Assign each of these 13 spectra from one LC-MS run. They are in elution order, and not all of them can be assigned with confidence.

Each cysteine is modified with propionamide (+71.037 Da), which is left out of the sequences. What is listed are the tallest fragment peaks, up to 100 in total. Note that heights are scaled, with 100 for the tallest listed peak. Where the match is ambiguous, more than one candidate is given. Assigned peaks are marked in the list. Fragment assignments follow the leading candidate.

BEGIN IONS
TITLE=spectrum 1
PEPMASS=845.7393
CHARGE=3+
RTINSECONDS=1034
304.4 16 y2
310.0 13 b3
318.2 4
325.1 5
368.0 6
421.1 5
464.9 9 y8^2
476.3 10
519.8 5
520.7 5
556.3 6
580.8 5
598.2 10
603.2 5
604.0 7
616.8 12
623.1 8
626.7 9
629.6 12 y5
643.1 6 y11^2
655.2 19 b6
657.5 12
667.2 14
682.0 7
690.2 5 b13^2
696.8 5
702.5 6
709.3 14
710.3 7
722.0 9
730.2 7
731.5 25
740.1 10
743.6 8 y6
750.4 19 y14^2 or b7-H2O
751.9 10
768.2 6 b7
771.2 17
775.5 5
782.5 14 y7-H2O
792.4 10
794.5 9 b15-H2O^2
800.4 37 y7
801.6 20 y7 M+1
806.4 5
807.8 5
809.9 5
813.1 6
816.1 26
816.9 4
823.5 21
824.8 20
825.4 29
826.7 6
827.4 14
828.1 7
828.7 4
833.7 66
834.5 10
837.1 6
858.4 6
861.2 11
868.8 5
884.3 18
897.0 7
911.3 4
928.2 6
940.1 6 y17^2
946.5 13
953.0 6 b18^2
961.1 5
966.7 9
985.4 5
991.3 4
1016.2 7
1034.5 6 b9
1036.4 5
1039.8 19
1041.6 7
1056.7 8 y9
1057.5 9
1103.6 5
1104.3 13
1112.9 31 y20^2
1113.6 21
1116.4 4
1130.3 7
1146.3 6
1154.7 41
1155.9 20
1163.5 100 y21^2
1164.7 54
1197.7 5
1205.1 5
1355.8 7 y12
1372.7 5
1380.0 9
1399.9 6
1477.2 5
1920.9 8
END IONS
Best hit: AHTEESIHESGAEVQKGNPVEER as its M+2 isotope
Reliability: 95%
Modifications: none
Matched intensity: 29%
Order taken from the database: A1-H2, E4-S6, H8-E9, S10-G11, P19-E21, E22-R23

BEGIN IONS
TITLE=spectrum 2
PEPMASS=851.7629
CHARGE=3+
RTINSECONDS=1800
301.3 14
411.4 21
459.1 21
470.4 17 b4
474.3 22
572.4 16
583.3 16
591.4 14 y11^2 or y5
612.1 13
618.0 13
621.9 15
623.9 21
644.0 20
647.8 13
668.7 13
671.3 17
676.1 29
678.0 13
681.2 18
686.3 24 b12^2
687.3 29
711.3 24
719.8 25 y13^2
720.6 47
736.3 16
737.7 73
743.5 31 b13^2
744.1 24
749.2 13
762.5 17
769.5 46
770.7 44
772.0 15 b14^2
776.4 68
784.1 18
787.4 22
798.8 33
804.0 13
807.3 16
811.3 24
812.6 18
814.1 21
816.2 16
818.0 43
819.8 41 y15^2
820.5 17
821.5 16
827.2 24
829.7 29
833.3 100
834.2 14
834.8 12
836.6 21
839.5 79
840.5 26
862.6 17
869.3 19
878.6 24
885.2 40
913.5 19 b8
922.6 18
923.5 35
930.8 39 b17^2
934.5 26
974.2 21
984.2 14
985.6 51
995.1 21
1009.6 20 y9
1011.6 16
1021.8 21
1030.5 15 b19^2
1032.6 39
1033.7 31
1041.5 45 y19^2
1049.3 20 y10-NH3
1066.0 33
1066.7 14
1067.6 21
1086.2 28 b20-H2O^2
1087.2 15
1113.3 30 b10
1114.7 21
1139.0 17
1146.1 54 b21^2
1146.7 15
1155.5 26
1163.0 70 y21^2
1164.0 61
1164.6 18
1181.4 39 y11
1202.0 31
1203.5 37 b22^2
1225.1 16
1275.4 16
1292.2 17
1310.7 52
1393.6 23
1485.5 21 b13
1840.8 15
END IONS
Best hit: IIDKNTVEVTKEDGSTETVETDK as its M+2 isotope
Reliability: 98%
Modifications: none
Matched intensity: 23%
Order taken from the database: D3-K4, N5-E8, V9-T10, K11-E12, S15-E17, T18-V19, E20-T21

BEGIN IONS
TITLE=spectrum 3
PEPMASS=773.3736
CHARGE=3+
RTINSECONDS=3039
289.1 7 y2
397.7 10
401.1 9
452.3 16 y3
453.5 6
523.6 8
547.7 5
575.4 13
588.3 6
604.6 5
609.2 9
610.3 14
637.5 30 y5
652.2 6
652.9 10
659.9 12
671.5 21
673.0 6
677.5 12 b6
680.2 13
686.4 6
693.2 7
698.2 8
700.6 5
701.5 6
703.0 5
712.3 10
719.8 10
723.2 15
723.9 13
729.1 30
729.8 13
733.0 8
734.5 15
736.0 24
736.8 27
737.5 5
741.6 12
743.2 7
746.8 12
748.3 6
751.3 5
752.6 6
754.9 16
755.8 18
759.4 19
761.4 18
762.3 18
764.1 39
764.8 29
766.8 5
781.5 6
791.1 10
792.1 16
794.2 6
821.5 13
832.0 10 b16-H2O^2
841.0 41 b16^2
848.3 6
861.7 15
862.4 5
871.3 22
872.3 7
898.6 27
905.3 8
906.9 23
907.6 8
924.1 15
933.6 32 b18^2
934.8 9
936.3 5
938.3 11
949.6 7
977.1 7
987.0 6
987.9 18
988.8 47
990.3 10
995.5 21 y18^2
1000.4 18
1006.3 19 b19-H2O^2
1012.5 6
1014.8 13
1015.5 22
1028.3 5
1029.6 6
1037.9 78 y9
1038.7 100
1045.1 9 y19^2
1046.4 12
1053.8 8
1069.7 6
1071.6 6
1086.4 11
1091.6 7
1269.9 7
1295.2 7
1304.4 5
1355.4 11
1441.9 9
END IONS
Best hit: VEVVSYDTKGDSTEAVNAYNR as its M+1 isotope
Reliability: 98%
Modifications: none
Matched intensity: 20%
Order taken from the database: V1-E2, V4-Y6, D7-S12, T13-V16, N17-A18, N20-R21

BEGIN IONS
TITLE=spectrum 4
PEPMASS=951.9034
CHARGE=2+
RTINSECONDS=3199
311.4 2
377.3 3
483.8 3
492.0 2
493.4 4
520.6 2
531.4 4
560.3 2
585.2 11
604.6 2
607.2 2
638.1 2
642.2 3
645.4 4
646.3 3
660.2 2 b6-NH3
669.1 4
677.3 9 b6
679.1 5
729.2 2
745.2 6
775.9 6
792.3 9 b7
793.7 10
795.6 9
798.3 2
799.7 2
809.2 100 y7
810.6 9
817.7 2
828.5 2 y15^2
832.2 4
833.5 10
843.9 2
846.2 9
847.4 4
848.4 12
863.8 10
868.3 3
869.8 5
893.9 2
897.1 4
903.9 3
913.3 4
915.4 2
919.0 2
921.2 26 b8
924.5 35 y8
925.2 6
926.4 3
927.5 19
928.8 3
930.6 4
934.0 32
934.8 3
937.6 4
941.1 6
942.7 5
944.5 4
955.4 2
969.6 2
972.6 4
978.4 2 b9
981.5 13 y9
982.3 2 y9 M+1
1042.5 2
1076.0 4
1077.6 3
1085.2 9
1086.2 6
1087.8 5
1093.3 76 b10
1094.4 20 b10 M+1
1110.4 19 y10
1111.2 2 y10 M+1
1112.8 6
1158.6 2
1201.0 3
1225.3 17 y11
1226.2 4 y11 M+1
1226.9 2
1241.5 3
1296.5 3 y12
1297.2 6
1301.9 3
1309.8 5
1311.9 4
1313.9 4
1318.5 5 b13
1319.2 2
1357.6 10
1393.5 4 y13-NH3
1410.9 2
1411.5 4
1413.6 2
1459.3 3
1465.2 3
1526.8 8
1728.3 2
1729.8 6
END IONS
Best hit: FVACNADEGDPGAFM(ox)DR as its M+1 isotope
Reliability: 98%
Modifications: oxidation on M15
Matched intensity: 47%
Order taken from the database: F1-V2, A3-N5, P11-A13, F14-R17

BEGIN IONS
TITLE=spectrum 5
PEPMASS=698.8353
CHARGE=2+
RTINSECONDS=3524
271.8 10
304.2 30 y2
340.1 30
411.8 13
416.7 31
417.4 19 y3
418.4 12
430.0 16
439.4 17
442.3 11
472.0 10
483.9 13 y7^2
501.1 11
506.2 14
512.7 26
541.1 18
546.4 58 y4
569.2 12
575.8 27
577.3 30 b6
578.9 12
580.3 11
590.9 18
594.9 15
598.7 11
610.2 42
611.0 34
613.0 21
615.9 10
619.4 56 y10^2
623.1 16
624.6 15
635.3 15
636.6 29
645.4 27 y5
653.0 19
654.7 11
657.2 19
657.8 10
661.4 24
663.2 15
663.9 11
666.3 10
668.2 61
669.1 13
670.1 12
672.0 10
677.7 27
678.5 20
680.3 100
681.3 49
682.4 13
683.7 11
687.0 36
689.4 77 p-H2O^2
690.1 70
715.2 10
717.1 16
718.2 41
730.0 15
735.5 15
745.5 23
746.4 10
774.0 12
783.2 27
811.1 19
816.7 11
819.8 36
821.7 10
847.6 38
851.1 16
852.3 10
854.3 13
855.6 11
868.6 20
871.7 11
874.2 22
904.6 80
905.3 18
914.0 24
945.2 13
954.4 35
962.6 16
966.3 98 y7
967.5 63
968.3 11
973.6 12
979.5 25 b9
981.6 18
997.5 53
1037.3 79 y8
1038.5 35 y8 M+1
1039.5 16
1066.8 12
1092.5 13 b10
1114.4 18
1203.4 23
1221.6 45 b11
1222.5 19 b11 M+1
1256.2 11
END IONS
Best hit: ASSLAM(ox)CVELER as its M+1 isotope
Reliability: 99%
Modifications: oxidation on M6
Matched intensity: 25%
Order taken from the database: A1-S2, S3-L4

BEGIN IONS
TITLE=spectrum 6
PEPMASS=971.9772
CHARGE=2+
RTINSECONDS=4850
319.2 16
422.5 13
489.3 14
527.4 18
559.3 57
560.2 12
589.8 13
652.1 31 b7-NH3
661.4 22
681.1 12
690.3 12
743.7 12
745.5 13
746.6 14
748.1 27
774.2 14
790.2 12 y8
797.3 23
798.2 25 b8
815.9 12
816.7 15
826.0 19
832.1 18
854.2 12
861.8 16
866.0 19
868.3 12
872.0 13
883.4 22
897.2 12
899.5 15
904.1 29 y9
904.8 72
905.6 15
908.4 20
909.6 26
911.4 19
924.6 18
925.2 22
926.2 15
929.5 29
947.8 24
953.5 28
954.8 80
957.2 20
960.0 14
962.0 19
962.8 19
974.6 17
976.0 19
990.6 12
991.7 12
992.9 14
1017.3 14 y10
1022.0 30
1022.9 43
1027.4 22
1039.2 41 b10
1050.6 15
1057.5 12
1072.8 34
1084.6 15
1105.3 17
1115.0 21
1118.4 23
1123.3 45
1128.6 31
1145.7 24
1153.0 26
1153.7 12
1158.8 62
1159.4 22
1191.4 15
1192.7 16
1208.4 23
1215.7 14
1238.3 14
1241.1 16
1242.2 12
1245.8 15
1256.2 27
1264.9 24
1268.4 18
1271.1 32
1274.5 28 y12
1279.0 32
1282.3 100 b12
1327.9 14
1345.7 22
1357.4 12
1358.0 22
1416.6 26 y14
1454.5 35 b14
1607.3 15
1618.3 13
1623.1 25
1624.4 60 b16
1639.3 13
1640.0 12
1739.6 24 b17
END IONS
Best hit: NGIELAAEQINEN(deam)GGIDGK
Reliability: 95%
Modifications: deamidation on N13
Error: +6.1 ppm
Matched intensity: 19%
Order taken from the database: N1-L5, N13-G14, G15-I16, G18-K19

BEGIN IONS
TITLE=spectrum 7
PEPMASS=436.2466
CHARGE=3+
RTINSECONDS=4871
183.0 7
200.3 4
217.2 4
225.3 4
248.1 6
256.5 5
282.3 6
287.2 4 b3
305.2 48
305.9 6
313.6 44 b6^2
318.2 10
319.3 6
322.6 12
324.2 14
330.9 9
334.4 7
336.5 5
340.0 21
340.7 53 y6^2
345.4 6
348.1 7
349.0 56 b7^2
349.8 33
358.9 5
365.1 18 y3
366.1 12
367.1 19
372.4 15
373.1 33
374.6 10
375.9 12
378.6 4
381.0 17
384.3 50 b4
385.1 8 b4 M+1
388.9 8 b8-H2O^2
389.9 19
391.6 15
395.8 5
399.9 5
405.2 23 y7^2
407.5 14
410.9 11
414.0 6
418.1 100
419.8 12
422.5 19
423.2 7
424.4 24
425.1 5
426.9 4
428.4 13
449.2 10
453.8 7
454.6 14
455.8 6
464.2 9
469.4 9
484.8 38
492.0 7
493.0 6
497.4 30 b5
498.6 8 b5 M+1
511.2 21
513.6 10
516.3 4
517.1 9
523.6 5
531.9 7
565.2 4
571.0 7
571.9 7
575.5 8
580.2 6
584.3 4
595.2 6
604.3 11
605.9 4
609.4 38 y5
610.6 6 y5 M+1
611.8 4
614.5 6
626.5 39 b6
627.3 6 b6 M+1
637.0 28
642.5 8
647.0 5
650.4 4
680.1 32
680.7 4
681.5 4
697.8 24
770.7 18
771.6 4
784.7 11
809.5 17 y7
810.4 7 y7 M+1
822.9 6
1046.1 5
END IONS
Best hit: KASPLEAPFAFK as its M+1 isotope
Reliability: 99%
Modifications: none
Matched intensity: 30%
Order taken from the database: K1-S3, P8-F9, A10-K12

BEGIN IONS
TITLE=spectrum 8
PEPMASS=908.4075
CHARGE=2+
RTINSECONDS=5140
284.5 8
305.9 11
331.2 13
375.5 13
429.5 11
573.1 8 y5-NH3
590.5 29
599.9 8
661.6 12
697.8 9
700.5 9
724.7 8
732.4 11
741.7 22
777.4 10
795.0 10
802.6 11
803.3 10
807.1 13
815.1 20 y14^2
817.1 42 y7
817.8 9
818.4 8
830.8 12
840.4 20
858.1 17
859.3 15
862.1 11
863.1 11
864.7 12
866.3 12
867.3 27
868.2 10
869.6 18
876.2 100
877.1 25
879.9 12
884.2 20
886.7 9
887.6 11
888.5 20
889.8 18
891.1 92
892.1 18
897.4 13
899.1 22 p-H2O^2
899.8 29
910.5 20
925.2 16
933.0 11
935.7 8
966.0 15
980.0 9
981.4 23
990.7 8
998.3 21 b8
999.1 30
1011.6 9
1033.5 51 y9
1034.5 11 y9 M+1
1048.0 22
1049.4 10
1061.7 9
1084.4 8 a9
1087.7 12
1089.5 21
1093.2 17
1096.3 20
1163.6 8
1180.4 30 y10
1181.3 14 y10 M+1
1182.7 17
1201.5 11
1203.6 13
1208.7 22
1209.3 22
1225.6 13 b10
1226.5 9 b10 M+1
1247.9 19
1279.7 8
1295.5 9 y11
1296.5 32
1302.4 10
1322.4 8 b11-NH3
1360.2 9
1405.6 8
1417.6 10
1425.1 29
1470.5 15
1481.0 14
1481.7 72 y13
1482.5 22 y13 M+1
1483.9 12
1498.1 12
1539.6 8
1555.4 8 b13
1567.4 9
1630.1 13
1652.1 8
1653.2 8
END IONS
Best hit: WFGEDM(ox)TDNINSEIK as its M+1 isotope
Reliability: 95%
Also possible: WFGEDM(ox)TDN(deam)INSEIK (5%)
Modifications: oxidation on M6
Matched intensity: 22%
Order taken from the database: G3-E4, T7-D8, N9-I10, N11-E13, I14-K15

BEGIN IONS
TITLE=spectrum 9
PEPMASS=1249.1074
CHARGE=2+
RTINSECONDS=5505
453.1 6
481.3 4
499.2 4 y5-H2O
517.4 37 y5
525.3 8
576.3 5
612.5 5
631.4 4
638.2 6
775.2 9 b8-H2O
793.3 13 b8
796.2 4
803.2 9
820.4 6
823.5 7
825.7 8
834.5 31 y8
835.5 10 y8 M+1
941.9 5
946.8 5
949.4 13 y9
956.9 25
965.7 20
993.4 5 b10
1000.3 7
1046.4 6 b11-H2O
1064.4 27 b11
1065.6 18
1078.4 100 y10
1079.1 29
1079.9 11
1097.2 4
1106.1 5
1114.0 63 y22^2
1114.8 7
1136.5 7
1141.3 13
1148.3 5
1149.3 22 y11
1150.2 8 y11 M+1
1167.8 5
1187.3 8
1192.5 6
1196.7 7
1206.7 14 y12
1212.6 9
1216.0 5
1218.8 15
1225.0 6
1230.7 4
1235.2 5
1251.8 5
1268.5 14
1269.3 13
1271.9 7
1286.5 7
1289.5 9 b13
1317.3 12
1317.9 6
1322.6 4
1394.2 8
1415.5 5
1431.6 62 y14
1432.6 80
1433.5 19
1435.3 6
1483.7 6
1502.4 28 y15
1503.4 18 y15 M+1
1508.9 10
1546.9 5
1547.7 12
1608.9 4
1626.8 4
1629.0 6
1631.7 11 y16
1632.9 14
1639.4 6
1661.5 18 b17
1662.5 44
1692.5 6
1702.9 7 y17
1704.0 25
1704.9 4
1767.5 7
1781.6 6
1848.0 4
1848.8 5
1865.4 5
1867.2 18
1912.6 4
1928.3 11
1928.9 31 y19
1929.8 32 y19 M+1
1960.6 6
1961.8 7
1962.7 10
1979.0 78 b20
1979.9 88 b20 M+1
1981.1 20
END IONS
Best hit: TPAAPEPEAEAPQGAEDGFIPAAMK as its M+2 isotope
Reliability: 55%
Also possible: TPAAPEPEAEAPQ(deam)GAEDGFIPAAMK as its M+1 isotope (40%)

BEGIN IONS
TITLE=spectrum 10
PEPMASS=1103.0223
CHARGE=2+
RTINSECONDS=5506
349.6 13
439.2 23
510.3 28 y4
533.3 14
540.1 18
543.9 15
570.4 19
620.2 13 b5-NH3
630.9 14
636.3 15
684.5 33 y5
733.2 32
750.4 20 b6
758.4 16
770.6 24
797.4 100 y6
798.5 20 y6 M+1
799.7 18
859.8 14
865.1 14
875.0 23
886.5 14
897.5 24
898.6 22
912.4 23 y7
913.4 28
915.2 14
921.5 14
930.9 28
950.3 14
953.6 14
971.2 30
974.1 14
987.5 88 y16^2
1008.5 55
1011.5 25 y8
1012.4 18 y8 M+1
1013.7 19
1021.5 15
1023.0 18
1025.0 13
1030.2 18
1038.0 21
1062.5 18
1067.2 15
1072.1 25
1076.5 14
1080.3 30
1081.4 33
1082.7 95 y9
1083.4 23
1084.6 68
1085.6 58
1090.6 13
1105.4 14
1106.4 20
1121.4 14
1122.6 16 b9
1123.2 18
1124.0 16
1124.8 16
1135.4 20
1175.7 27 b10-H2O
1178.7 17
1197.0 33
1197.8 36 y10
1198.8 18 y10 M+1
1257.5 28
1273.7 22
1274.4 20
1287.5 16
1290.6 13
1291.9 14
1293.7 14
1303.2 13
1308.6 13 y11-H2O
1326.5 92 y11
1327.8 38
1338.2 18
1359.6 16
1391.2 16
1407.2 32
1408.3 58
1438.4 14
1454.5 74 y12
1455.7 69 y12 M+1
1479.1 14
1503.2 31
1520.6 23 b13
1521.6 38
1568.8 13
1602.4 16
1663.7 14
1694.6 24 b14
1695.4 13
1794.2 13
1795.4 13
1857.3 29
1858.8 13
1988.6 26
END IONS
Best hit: VMYENIKEDAVDLCYEAK as its M+1 isotope
Reliability: 80%
Also possible: VMYEN(deam)IKEDAVDLCYEAK (20%)

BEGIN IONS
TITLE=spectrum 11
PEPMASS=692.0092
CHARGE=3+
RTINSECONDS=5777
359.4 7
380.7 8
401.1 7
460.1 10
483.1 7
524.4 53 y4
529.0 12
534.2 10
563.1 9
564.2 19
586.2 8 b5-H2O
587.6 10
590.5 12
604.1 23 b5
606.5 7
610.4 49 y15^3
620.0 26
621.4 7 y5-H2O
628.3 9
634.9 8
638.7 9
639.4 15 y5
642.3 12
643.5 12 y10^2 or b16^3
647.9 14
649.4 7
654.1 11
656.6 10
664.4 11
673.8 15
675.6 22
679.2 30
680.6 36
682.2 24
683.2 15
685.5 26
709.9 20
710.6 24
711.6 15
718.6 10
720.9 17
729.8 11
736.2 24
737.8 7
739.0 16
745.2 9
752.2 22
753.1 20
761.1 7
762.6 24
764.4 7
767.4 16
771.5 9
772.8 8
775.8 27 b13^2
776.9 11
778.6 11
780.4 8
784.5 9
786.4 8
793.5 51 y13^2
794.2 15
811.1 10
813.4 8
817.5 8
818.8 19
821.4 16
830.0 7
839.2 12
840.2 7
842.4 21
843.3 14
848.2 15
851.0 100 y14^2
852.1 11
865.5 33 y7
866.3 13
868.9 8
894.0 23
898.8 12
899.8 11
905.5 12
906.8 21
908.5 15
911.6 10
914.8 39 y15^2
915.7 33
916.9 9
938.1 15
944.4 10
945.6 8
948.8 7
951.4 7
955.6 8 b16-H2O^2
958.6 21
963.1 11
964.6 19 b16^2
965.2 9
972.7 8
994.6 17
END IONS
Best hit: NMKDN(deam)GKYQEILDTYIK
Reliability: 85%
Also possible: NMKDNGKYQ(deam)EILDTYIK (10%)
Modifications: deamidation on N5
Error: -1.5 ppm
Matched intensity: 28%
Order taken from the database: N1-M2, G6-E10, T14-I16

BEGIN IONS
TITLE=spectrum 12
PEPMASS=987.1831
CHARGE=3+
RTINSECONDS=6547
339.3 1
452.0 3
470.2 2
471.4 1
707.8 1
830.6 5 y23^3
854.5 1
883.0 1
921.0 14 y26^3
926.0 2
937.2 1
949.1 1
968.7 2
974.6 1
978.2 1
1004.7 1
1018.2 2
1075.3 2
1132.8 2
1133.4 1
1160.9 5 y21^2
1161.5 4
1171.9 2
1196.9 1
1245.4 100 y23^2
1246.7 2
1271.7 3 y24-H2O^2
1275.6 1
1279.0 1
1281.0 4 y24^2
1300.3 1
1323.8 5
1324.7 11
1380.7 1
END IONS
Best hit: VVISAPAGNDLPTIVYGVNEETLTKDDK as its M+1 isotope
Reliability: 60%
Also possible: VVISAPAGN(deam)DLPTIVYGVNEETLTKDDK (20%); VVISAPAGNDLPTIVYGVN(deam)EETLTKDDK (5%)

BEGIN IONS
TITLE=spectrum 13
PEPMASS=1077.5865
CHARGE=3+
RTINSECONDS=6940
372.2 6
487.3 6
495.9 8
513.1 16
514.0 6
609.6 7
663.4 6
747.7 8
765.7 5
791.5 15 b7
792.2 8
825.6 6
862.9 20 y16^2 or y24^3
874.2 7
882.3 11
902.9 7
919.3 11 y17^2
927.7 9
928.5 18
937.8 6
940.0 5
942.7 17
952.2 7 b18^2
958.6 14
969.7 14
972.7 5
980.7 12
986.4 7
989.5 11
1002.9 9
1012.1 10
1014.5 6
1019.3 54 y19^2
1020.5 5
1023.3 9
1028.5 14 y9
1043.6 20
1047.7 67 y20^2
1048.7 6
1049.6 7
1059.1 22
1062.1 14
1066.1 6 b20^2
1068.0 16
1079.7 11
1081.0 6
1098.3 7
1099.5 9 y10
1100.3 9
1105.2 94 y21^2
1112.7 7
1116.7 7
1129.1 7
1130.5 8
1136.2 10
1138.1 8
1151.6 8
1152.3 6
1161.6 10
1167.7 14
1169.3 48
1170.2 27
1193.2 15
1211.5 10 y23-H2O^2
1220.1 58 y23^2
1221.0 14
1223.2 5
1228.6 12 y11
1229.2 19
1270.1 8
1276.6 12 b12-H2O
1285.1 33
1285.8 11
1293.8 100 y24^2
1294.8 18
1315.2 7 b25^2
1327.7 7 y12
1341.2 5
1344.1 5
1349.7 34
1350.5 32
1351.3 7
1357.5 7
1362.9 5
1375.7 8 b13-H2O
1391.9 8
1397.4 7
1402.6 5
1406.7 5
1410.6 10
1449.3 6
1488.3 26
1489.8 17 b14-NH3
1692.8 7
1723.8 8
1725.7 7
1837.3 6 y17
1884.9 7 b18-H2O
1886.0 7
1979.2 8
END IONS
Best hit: IGMTQIFTEN(deam)GTVIPVTVVEAGPCVVVQKK as its M+1 isotope
Reliability: 90%
Modifications: deamidation on N10
Matched intensity: 38%
Order taken from the database: I1-I6, T8-E9, T12-V13, I14-V18, G22-V25, V26-K30

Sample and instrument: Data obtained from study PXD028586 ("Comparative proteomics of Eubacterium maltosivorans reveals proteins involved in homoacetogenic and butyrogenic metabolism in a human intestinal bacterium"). Sample: Eubacterium maltosivorans. Eubacterium maltosivorans, a human intestinal acetogen, was grown on lactate plus acetate, on H2/CO2, or on glucose to find proteins involved in lactate use and in the Wood-Ljungdahl pathway. Cell proteomes from each growth condition (three biological replicates each) were compared. Sample details: material: cells; time: late exponential phase. Proteolysis was carried out with trypsin. The measurements used LTQ Orbitrap as the mass spectrometer and CID for fragmentation. Fragments were measured at unit resolution, so match them within 0.5 m/z.